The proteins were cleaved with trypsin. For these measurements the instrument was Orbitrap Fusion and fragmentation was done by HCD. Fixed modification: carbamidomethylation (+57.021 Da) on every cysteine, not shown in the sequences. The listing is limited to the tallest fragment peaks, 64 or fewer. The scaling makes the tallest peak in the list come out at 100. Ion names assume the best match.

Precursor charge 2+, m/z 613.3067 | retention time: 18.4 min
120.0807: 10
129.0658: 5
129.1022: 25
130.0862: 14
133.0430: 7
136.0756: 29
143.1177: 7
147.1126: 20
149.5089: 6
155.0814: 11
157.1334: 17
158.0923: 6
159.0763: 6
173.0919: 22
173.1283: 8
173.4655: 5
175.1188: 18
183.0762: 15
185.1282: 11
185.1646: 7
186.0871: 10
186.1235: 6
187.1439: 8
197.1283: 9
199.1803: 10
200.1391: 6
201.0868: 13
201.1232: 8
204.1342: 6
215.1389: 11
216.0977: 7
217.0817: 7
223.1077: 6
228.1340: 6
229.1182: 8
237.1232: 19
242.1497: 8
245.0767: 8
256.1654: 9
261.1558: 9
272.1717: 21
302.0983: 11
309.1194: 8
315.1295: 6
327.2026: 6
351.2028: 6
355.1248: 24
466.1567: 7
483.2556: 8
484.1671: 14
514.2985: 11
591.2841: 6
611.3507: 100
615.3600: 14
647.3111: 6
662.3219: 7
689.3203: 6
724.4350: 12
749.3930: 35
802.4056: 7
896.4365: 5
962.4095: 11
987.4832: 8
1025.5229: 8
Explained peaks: 129.1022 is y1-H2O; 130.0862 is y1-NH3; 147.1126 is y1; 173.0919 is a2; 183.0762 is b2-H2O; 201.0868 is b2; 261.1558 is y2; 302.0983 is GDE internal; 351.2028 is PPGV internal; 355.1248 is b4-H2O; 484.1671 is b5-H2O; 514.2985 is y5; 611.3507 is y6; 724.4350 is y7; 1025.5229 is y10
Proposed sequence: EAGDELPPGVNK [near certain]
Modifications: none | Elemental formula: C52H84N14O20 | Precursor mass error: +0.2 ppm | Matched intensity: 39% | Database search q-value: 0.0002 | Precursor neutral mass: 1224.599 Da | Order not fixed by the main ion series: E1-A2, G3-E5, P8-V10